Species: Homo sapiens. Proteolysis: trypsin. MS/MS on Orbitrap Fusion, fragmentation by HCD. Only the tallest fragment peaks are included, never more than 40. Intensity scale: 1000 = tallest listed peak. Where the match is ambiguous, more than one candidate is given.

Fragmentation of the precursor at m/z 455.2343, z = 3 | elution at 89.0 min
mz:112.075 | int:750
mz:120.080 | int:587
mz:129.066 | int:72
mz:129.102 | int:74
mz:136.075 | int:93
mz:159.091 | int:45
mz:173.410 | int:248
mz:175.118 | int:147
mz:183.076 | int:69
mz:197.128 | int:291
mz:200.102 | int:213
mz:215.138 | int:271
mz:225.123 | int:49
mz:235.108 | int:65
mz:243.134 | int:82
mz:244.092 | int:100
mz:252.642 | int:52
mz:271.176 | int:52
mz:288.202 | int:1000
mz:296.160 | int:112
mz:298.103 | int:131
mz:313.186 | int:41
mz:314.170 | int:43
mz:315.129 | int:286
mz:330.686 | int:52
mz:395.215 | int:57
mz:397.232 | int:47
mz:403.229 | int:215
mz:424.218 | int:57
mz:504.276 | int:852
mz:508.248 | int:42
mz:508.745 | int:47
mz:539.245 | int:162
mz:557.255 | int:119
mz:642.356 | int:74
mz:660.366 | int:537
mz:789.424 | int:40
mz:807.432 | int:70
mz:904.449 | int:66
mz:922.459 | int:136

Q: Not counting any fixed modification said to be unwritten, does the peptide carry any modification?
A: Yes. To be listed: formylation on K7.

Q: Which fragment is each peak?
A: 120.080 is immonium F; 175.118 is y1; 200.102 is int(AQ); 215.138 is a2; 225.123 is b2-H2O; 243.134 is b2; 244.092 is int(QD); 252.642 is y4++; 271.176 is y2-NH3; 288.202 is y2; 296.160 is b3-H2O; 313.186 is int(IAQ); 314.170 is b3; 315.129 is int(AQD); 330.686 is y5++; 395.215 is y6-H2O++; 403.229 is y3; 424.218 is b4-H2O; 504.276 is y4; 539.245 is b5-H2O; 557.255 is b5; 642.356 is y5-H2O; 660.366 is y5; 789.424 is y6-H2O; 807.432 is y6; 904.449 is y7-H2O; 922.459 is y7

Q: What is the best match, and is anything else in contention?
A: {"EIAQDFK(+27.99)TDLR": "90%"}

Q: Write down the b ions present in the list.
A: b2, b3 and b5.

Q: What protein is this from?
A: Histone H3.3 (H3-3A, P84243), residues 74 to 84 (other genes whose proteins hold it: 3).

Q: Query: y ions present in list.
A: y1, y2, y3, y4, y5, y6 and y7.